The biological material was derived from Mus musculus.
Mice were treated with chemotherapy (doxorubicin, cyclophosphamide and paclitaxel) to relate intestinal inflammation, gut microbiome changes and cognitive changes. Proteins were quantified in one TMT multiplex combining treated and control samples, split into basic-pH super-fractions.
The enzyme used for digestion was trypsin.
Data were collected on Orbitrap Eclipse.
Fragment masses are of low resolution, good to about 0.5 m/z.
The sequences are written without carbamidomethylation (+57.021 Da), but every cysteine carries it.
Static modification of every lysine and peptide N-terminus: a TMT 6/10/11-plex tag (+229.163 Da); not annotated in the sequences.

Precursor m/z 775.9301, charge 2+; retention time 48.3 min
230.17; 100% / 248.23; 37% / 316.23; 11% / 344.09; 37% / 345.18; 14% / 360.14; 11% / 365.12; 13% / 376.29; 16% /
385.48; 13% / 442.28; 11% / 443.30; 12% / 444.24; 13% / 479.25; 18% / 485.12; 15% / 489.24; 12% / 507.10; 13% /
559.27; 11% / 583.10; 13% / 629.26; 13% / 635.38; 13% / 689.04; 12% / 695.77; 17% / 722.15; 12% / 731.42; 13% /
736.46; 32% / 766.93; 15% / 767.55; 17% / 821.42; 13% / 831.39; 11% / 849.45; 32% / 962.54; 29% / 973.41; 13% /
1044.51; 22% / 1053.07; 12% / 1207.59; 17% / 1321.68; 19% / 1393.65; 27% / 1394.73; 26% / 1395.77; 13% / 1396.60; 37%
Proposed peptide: NYAGTLIIWDR (confident)
Monoisotopic mass: 1549.8456 Da
Explained intensity: 37%
Bonds covered: 7 of 10
Source protein: Alkylglycerol monooxygenase (Agmo, Q8BS35)
Residues: 235-245
Measured neutral mass: 1549.846 Da
Stretches of unproven order: I8-R11
Ion assignments: 973.41 -> y8, 1044.51 -> y9 +A, 1207.59 -> y10 +Y, 344.09 -> b1 +N, 507.10 -> b2 +Y, 635.38 -> b4 +AG, 736.46 -> b5 +T, 849.45 -> b6 +L, 962.54 -> b7 +I, 489.24 -> b2-18, 831.39 -> b6-18, 316.23 -> a1, 479.25 -> a2, 821.42 -> a6, 766.93 -> prec-18(2+)